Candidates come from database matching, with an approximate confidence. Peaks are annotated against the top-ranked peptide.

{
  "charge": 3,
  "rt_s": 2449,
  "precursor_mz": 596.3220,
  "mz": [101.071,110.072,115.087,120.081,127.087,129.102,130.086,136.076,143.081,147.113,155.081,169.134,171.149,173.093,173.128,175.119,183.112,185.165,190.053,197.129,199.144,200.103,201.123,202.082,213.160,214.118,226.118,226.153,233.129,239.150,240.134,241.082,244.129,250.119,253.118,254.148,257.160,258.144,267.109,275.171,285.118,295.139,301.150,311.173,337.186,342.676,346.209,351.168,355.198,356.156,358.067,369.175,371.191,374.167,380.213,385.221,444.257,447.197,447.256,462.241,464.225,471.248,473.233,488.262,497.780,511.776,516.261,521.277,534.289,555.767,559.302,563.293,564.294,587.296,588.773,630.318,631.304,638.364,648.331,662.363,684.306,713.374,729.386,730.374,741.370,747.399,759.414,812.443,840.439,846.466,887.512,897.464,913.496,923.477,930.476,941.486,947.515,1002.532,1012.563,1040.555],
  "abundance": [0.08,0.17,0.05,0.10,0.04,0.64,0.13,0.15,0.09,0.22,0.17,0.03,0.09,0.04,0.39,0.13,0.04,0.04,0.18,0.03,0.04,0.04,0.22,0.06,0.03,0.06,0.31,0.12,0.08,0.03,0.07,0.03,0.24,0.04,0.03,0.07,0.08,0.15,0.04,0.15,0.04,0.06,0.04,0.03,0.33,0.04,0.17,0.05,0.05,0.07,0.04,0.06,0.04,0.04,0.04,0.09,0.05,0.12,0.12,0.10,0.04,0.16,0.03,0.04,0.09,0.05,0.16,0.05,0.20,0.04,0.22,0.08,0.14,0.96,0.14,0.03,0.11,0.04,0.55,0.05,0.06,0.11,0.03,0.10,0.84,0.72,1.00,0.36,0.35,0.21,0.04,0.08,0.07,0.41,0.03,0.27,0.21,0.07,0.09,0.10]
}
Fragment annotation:
m/z 101.071: Q immonium
m/z 120.081: b2-NH3++
m/z 127.087: int(PG-CO)
m/z 129.102: y1-H2O+
m/z 130.086: y1-NH3+
m/z 147.113: y1+
m/z 155.081: int(PG)
m/z 171.149: int(VV-CO)
m/z 173.093: int(TA)
m/z 173.128: int(VT-CO)
m/z 183.112: int(VT-H2O)
m/z 199.144: int(VV)
m/z 200.103: int(AQ)
m/z 201.123: int(VT)
m/z 202.082: int(NS)
m/z 214.118: int(VN)
m/z 226.118: int(APG)
m/z 239.150: b2-NH3+
m/z 250.119: b4-NH3++
m/z 254.148: int(PGV)
m/z 257.160: y2-H2O+
m/z 258.144: y2-NH3+
m/z 275.171: y2+
m/z 301.150: int(VNS)
m/z 342.676: b6++
m/z 346.209: y3+
m/z 355.198: int(PGVT)
m/z 371.191: b7++
m/z 374.167: int(NSTA)
m/z 385.221: b3+
m/z 447.256: y4+
m/z 462.241: b9-H2O++
m/z 471.248: b9++
m/z 488.262: a4+
m/z 511.776: b10-H2O++
m/z 516.261: b4+
m/z 534.289: y5+
m/z 559.302: a5+
m/z 587.296: b5+
m/z 630.318: y6-H2O+
m/z 631.304: y6-NH3+
m/z 648.331: y6+
m/z 713.374: a7+
m/z 729.386: y7-H2O+
m/z 730.374: y7-NH3+
m/z 741.370: b7+
m/z 747.399: y7+
m/z 812.443: a8+
m/z 840.439: b8+
m/z 846.466: y8+
m/z 913.496: a9+
m/z 923.477: b9-H2O+
m/z 941.486: b9+
m/z 947.515: y9+
m/z 1012.563: a10+
m/z 1040.555: b10+
Top hit: RVEMAPGVTVVNSTAQK
How sure: very strong, 99%
Modifications: none | Formula: C75H131N23O25S | Calculated mass: 1785.9407 Da | Mass error: +1.9 ppm | Matched intensity: 70% | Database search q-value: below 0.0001 | From protein: Large ribosomal subunit protein uL6 (RpL9, P50882) | Protein positions: 123-139 | Taxon: Drosophila melanogaster | Neutral mass: 1785.944 Da

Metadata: Organism: Drosophila melanogaster. Enzymatic digestion was performed using trypsin. Precursors were fragmented using HCD; instrument: Q Exactive.